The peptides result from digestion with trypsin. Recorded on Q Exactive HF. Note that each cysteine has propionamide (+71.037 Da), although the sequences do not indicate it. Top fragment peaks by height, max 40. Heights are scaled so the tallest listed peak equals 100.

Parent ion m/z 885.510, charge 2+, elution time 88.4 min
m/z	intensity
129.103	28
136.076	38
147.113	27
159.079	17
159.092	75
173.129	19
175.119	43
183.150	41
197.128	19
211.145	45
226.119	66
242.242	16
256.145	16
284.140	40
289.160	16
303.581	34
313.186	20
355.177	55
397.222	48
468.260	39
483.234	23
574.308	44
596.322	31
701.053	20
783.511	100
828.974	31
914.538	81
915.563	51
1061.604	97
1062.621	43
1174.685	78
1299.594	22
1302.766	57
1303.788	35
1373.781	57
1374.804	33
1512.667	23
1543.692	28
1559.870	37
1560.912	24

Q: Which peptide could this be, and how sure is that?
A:
1. LPWAQLFMPTIALLR 99%

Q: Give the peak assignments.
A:
immonium W: 159.092
y(1): 175.119
a(2): 183.150
b(2): 211.145
int. PW-CO: 256.145
int. PW: 284.140
int. AQL: 313.186
int. PWA: 355.177
b(3): 397.222
b(4): 468.260
int. PWAQ: 483.234
b(5): 596.322
y(7): 783.511
y(14)^2: 828.974
y(8): 914.538
y(9): 1061.604
y(10): 1174.685
y(11): 1302.766
y(12): 1373.781
y(13): 1559.870

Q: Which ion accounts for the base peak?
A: Assignment for m/z 783.511: y(7), i.e. the last 7 residues (PTIALLR), charge 1+.

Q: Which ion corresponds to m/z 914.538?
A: The ion at m/z 914.538 is y(8), corresponding to the last 8 residues (MPTIALLR), charge 1+.

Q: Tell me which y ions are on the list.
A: y1, y7, y8, y9, y10, y11, y12, y13 and y14.

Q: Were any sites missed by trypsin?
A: Missed sites: 0.